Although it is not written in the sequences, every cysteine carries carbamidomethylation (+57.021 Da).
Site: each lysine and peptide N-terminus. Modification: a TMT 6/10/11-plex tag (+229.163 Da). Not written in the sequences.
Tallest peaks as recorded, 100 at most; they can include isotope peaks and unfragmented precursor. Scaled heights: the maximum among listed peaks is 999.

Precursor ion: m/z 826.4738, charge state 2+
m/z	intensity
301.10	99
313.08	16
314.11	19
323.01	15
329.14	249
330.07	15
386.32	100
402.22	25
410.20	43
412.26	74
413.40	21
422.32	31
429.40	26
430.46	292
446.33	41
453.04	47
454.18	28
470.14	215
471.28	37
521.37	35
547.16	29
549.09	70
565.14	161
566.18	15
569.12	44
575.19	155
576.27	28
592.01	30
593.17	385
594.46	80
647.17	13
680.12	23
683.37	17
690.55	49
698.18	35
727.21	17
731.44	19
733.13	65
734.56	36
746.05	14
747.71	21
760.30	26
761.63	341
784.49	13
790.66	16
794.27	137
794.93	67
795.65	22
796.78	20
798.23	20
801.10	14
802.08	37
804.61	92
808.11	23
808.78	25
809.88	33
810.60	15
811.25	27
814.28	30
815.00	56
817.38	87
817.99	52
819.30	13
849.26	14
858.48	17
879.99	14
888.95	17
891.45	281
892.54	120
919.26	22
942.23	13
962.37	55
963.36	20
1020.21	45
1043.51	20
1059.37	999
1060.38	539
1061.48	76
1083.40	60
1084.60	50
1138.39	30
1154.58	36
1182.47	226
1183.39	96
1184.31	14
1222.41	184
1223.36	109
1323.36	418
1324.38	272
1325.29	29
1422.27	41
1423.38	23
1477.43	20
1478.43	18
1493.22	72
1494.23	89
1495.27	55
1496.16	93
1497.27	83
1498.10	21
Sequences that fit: {"VTYPAPPQVPPTR": "99%"}
Calculated mass: 1650.9296 Da | Mass error: +2.1 ppm | Explained intensity: 64% | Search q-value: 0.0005 | Protein match: Disks large homolog 3 (Dlg3, P70175) | Position in protein: 372-384 | Residues whose order the peaks leave open: P7-Q8, P10-R13
Peaks accounted for:
a1: 301.10
b1: 329.14
a2: 402.22
b2-H2O: 412.26
b2-H2O 13C: 413.40
y8++: 446.33
y4-NH3: 453.04
y4: 470.14
y4 13C: 471.28
a3: 565.14
y5: 569.12
b3-H2O: 575.19
b3-H2O 13C: 576.27
b3: 593.17
y6-NH3: 680.12
y7: 794.27
parent-H2O++: 817.38
y8: 891.45
y8 13C: 892.54
y9: 962.37
y9 13C: 963.36
y10: 1059.37
y10 13C: 1060.38
b8: 1083.40
a9: 1154.58
b9: 1182.47
b9 13C: 1183.39
y11: 1222.41
y11 13C: 1223.36
y12: 1323.36
y12 13C: 1324.38

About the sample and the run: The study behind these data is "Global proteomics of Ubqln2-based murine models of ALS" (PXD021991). Species listed for the study: Homo sapiens and Mus musculus. Conditions of this sample: material: hippocampus; tmt channels: Ubqln2 knockout and wild type littermates mixed; method: TMT10-plex SPS-MS3, Orbitrap Fusion; fraction: 7. The protease here was trypsin. For these spectra the fragmentation method was CID. Fragments were measured at unit resolution, so match them within 0.5 m/z.